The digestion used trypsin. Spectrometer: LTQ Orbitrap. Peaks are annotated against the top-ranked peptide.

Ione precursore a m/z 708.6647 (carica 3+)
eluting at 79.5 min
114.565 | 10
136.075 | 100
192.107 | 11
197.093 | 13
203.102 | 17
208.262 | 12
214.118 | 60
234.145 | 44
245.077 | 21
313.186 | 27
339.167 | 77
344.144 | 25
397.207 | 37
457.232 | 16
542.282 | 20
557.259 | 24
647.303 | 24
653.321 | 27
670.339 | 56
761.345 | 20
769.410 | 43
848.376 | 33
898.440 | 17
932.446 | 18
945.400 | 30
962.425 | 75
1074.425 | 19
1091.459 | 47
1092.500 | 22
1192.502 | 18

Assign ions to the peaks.
136.075 = Y immonium, 197.093 = b2-NH3, 214.118 = b2, 234.145 = y2, 245.077 = internal-DE, 313.186 = b3, 344.144 = internal-VDE, 397.207 = y3, 457.232 = internal-VDEI, 557.259 = b5, 647.303 = y5, 653.321 = b6-NH3, 670.339 = b6, 761.345 = y6, 769.410 = b7, 848.376 = y7, 945.400 = y8-NH3, 962.425 = y8, 1074.425 = y9-NH3, 1091.459 = y9, 1192.502 = y10

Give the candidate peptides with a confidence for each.
1) VNVDEIVYTENSNSYYSK - confident

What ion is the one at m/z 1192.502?
Peak at m/z 1192.502, assigned y10: the last 10 residues (TENSNSYYSK), charge 1+.